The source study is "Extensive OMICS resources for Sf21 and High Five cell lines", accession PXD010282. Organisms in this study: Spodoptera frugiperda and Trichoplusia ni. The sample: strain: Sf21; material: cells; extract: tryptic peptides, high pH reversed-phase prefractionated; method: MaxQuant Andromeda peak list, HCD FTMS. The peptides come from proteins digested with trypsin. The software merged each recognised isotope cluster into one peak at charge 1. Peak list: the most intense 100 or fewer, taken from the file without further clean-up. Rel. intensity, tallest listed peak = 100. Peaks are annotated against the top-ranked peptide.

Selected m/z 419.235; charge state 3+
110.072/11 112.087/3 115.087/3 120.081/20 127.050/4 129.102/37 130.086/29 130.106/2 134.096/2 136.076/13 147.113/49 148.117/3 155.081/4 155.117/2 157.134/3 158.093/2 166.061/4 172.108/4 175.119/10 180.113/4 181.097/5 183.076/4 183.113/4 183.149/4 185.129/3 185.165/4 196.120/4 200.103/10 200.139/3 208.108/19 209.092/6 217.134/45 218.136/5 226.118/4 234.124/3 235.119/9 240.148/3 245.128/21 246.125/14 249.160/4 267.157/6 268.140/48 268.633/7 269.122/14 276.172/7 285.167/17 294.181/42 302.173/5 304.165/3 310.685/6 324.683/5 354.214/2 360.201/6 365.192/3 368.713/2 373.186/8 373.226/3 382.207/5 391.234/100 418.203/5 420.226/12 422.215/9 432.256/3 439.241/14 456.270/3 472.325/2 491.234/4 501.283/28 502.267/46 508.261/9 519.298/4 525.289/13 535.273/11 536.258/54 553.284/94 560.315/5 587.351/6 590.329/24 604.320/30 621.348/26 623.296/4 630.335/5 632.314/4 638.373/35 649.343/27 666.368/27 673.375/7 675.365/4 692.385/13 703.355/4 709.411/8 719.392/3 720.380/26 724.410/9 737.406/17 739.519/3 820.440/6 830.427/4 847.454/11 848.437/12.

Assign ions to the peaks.
ion	m/z
y1 +K	147.113
y2 +F	294.181
y3 +P	391.234
y3^2	196.120
y4 +Q	519.298
y5 +A	590.329
b2 +QR	285.167
b4 +PG	439.241
b5 +N	553.284
b6 +L	666.368
b7 +A	737.406
y1-18	129.102
y1-17	130.086
y2-18	276.172
y3-18	373.226
y4-18	501.283
y4-17	502.267
b2-18	267.157
b2-17	268.140
b3-17	365.192
b4-17	422.215
b5-18	535.273
b5-17	536.258
b5-17^2	268.633
b6-17	649.343
b6-18^2	324.683
b7-18	719.392
b7-17	720.380
b7-18^2	360.201
b8-18	847.454
b8-17	848.437
a5	525.289
a6	638.373
a7	709.411
int PG	155.081
int LA-28	157.134
int AQ-28	172.108
int LA	185.129
int AQ	200.103
int PF-28	217.134
int QP	226.118
int PF	245.128
int QPF	373.186
int PGNL	382.207
imm(R-17)	112.087
imm(F)	120.081
y1-18 M+1	130.106
y1 M+1	148.117
int PF-28 M+1	218.136

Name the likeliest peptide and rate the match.
1. QRPGNLAQPFK: 99%

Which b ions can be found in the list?
b2, b4, b5, b6 and b7.

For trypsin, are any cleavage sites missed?
No.

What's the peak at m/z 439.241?
That peak, m/z 439.241, is b4: the first 4 residues (QRPG), charge 1+.

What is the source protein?
SFRICE_000145 (LOC118276001, A0A2H1W8M4, Spodoptera frugiperda), residues 66 to 76.